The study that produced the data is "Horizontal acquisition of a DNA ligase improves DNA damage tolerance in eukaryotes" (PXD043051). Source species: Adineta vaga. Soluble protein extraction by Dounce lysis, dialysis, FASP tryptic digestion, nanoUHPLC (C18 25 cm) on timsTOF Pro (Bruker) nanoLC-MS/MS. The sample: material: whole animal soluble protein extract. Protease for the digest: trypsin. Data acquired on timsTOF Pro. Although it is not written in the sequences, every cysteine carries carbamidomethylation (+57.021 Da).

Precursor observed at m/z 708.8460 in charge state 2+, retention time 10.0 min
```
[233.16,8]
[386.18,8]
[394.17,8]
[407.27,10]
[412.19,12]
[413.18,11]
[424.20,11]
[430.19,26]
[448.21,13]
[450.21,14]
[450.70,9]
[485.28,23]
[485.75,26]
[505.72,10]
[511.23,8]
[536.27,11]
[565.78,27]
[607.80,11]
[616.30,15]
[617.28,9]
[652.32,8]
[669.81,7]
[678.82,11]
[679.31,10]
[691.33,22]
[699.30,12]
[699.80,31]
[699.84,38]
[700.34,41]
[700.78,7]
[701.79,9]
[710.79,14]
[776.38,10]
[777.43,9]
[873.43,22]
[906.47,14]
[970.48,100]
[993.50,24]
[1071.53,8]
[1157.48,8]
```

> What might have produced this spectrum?
1) ANTHSENQQFLK: very strong

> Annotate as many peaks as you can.
y3 at 407.27, b4 at 424.20, b9²⁺ at 505.72, b5 at 511.23, y9²⁺ at 565.78, y10-NH3²⁺ at 607.80, y10²⁺ at 616.30, parent-H2O²⁺ at 699.84, parent-NH3²⁺ at 700.34, y6 at 777.43, y7 at 906.47, y8 at 993.50, b10 at 1157.48

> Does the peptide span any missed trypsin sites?
Zero missed sites.

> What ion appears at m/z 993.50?
Ion: y8. m/z: 993.50. Corresponds to the last 8 residues (SENQQFLK), charge 1+.